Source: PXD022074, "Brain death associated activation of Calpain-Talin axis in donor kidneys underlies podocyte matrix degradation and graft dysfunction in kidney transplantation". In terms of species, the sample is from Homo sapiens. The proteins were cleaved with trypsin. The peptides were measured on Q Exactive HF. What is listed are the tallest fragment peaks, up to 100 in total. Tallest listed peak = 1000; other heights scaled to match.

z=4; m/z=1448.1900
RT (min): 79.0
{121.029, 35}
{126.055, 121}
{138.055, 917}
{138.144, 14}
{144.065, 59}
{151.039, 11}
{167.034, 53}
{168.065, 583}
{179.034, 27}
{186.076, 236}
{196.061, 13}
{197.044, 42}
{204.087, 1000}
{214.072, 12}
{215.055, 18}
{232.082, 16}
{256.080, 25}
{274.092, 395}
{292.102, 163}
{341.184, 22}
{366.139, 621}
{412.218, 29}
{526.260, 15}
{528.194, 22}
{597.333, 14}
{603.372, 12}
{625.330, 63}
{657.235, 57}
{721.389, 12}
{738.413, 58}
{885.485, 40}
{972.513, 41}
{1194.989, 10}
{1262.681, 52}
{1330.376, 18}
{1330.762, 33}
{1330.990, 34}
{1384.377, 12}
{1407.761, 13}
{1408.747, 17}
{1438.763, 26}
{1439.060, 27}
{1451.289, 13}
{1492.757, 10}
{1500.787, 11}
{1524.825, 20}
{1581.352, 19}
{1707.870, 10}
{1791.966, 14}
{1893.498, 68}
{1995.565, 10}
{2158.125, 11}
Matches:
- APDKNVIFSPLSISTALAFLSLGAHN[Glycan:HexNAc4Hex5NeuAc2]TTLTEILK picked at isotope +2, probability 90%
Modifications: an N-glycan of composition HexNAc4Hex5NeuAc2 on N26 | Calculated monoisotopic mass: 5786.7433 Da | Explained intensity: 86% | From protein: Alpha-1-antichymotrypsin (SERPINA3, P01011) | Location: 68-101 | Order taken from the database: A1-K4, P10-L29, T30-K34
Labelled peaks: 138.055: HexNAc fragment oxonium | 144.065: HexNAc fragment oxonium | 168.065: HexNAc-2H2O oxonium | 186.076: HexNAc-H2O oxonium | 204.087: HexNAc oxonium | 274.092: NeuAc-H2O oxonium | 292.102: NeuAc oxonium | 341.184: int(PDK) | 366.139: HexHexNAc oxonium | 412.218: b4 | 526.260: b5 | 528.194: Hex2HexNAc oxonium | 597.333: a6 | 603.372: y5 | 625.330: b6 | 657.235: HexHexNAcNeuAc oxonium | 721.389: b7-NH3 | 738.413: b7 | 885.485: b8 | 972.513: b9 | 1194.989: Y0^3 | 1262.681: Y1^3 | 1330.376: Y2^3